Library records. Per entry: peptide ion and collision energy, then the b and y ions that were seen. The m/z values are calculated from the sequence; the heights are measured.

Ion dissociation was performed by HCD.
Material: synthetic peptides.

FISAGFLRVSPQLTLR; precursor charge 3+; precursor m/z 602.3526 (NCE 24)
175.1190	9	y1+
261.1598	145	b2+
348.1918	24	b3+
364.2267	14	y6++
419.2289	7	b4+
496.2898	15	b9++
535.3275	6	y9++
539.8058	5	b10++
588.3322	17	b11++
591.8695	14	y10++
665.4037	18	y11++
693.9144	118	y12++
727.4461	17	y6+
729.4330	68	y13++
772.9490	999	y14++
829.4910	37	y15++
991.5724	5	b9+

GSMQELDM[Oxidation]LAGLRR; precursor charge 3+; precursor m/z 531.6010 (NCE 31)
145.0608	97	b2+
175.1190	78	y1+
251.1664	18	y4++
276.1013	48	b3+
286.6850	26	y5++
343.2270	31	y6++
404.1598	22	b4+
416.7447	226	y7++
474.2582	228	y8++
501.3256	16	y4+
530.8002	477	y9++
533.2025	16	b5+
572.3627	20	y5+
595.3215	999	y10++
646.2865	6	b6+
659.3508	976	y11++
724.8710	406	y12++
832.4822	5	y7+

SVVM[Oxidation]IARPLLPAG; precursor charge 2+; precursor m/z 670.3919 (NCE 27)
147.0764	7	y2+
187.1077	106	b2+
244.1292	999	y3+
286.1761	64	b3+
357.2133	56	y4+
387.2206	22	b7++
433.2115	78	b4+
435.7469	16	b8++
470.2973	1	y5+
492.2890	41	b9++
527.8075	10	y10++
546.2956	23	b5+
548.8310	53	b10++
567.3501	41	y6+
577.3417	38	y11++
597.3574	23	b11++
617.3327	8	b6+
632.8759	10	b12++
723.4512	44	y7+
773.4338	77	b7+
794.4883	111	y8+
870.4866	2	b8+
907.5724	77	y9+
983.5707	54	b9+
1054.6078	69	y10+
1096.6547	424	b10+
1153.6761	21	y11+

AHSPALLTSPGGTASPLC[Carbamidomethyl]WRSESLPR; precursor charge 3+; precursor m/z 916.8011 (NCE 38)
175.1190	206	y1+
209.1033	999	b2+
272.1717	176	y2+
296.1353	485	b3+
385.2558	39	y3+
464.2252	44	b5+
472.2878	152	y4+
577.3093	36	b6+
688.3624	109	y6+
700.8588	43	y11++
779.8934	34	y13++
887.4387	41	y16++
935.9651	206	y17++
979.4811	99	y18++
1030.0049	170	y19++
1086.5470	103	y20++
1143.0890	38	y21++
1227.1339	153	y23++
1270.6499	63	y24++

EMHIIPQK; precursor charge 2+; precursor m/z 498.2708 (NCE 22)
147.1128	151	y1+
261.0904	36	b2+
275.1714	19	y2+
361.1887	9	b6++
368.2292	999	y6++
372.2242	579	y3+
398.1493	232	b3+
425.2180	14	b7++
433.7495	204	y7++
485.3082	287	y4+
511.2333	208	b4+
598.3923	230	y5+
624.3174	281	b5+
735.4512	135	y6+
849.4287	79	b7+

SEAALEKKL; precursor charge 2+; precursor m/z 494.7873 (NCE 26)
132.1019	74	y1+
217.0819	999	b2+
260.1969	161	y2+
288.1190	483	b3+
315.7129	17	y5++
351.2314	36	y6++
359.1561	242	b4+
386.7500	614	y7++
388.2918	263	y3+
429.2400	119	b8++
451.2713	129	y8++
472.2402	73	b5+
517.3344	216	y4+
601.2828	82	b6+
630.4185	327	y5+
701.4556	381	y6+
729.3777	23	b7+
772.4927	797	y7+
857.4727	60	b8+
901.5353	16	y8+

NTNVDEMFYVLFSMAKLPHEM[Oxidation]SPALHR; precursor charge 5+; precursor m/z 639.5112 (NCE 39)
175.1190	769	y1+
216.0979	765	b2+
312.1779	138	y2+
330.1408	201	b3+
425.2619	94	y3+
429.2092	173	b4+
544.2361	171	b5+
547.2640	335	y9++
574.2922	230	y15+++
593.3518	399	y5+
595.7904	781	y10++
623.3151	275	y16+++
652.3324	371	y11++
661.0097	165	y17+++
673.2787	270	b6+
680.3839	350	y6+
716.3799	252	y12++
751.8984	296	y13++
804.3193	153	b7+
817.4187	285	y14++
827.4193	194	y7+
860.9347	490	y15++
934.4689	399	y16++
956.4619	237	y8+
991.0109	233	y17++
1190.5735	999	y10+
1303.6576	120	y11+

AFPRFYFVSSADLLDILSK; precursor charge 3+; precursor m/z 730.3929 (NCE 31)
147.1128	311	y1+
219.1128	206	b2+
234.1448	302	y2+
347.2289	192	y3+
460.3130	165	y4+
465.2371	179	b7++
514.7712	137	b8++
575.3399	325	y5+
688.4240	464	y6+
801.5081	251	y7+
916.5350	951	y8+
929.4669	999	b7+
986.0330	227	y17++
987.5721	442	y9+
1028.5353	484	b8+
1074.6041	294	y10+
1161.6361	395	y11+

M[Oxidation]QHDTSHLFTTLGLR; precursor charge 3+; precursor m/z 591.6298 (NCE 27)
175.1190	109	y1+
276.1013	127	b2+
345.2245	151	y3+
413.1602	521	b3+
427.1665	999	b7++
458.3085	129	y4+
483.7085	764	b8++
528.1871	48	b4+
529.3113	33	y9++
557.2427	258	b9++
559.3562	283	y5+
572.8273	31	y10++
623.3511	120	y11++
660.4039	639	y6+
680.8646	140	y12++
716.2668	105	b6+
749.3940	550	y13++
807.4723	986	y7+
813.4233	49	y14++
853.3257	232	b7+
920.5564	328	y8+

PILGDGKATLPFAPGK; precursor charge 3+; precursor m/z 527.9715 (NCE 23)
147.1128	30	y1+
204.1343	12	y2+
211.1441	457	b2+
301.1870	224	y3+
308.6763	336	y6++
324.2282	126	b3+
341.2001	25	b7++
365.2183	28	y7++
372.2242	36	y4+
376.7187	65	b8++
381.2496	17	b4+
427.2425	70	b9++
451.2607	14	y9++
483.7846	310	b10++
496.2766	157	b5+
519.2925	64	y5+
532.3110	18	b11++
543.8190	232	y11++
553.2980	16	b6+
601.3324	26	y12++
605.8452	18	b12++
616.3453	544	y6+
629.8431	253	y13++
641.3637	53	b13++
681.3930	49	b7+
686.3852	999	y14++
718.4008	15	b15++
729.4294	42	y7+
742.9272	126	y15++
752.4301	13	b8+
830.4771	44	y8+
853.4778	26	b9+
901.5142	41	y9+
966.5618	57	b10+

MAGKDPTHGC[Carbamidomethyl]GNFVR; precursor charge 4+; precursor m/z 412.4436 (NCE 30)
175.1190	986	y1+
203.0849	136	b2+
211.1315	36	y3++
252.1178	48	b5++
274.1874	999	y2+
421.2558	817	y3+
473.7192	215	y8++
482.2299	50	y13+++
503.2282	152	b5+
505.9089	60	y14+++
524.2431	74	y9++
535.2987	49	y4+
556.7343	54	b11++
572.7695	294	y10++
592.3202	75	y5+
613.7557	163	b12++
630.2830	160	y11++
809.3723	308	y7+
946.4312	74	y8+

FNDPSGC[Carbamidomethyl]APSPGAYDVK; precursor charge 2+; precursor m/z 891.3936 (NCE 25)
147.1128	70	y1+
246.1812	132	y2+
262.1186	101	b2+
361.2082	94	y3+
377.1456	257	b3+
467.2375	3	y9++
474.1983	18	b4+
502.7560	2	y10++
524.2715	107	y4+
561.2303	45	b5+
582.7713	2	y11++
595.3086	26	y5+
611.2820	4	y12++
618.2518	61	b6+
652.3301	25	y6+
654.7981	12	y13++
703.3245	999	y14++
749.3828	425	y7+
760.8380	368	y15++
778.2825	164	b7+
817.8594	37	y16++
836.4149	58	y8+
849.3196	337	b8+
933.4677	761	y9+
946.3723	17	b9+
1004.5048	280	y10+
1033.4044	105	b10+
1130.4572	2	b11+
1164.5354	73	y11+
1187.4786	8	b12+
1221.5569	107	y12+
1258.5157	31	b13+
1308.5889	68	y13+
1405.6416	187	y14+
1421.5791	21	b14+
1520.6686	50	y15+
1536.6060	25	b15+
1635.6744	19	b16+

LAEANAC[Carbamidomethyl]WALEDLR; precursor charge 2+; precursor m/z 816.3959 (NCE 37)
175.1190	186	y1+
185.1284	432	b2+
288.2030	999	y2+
314.1711	156	b3+
385.2082	39	b4+
403.2299	122	y3+
499.2511	20	b5+
532.2725	106	y4+
570.2882	32	b6+
645.3566	174	y5+
716.3937	286	y6+
902.4730	371	y7+
1062.5037	397	y8+
1133.5408	286	y9+
1247.5837	247	y10+
1318.6208	170	y11+
1447.6635	64	y12+
1518.7006	18	y13+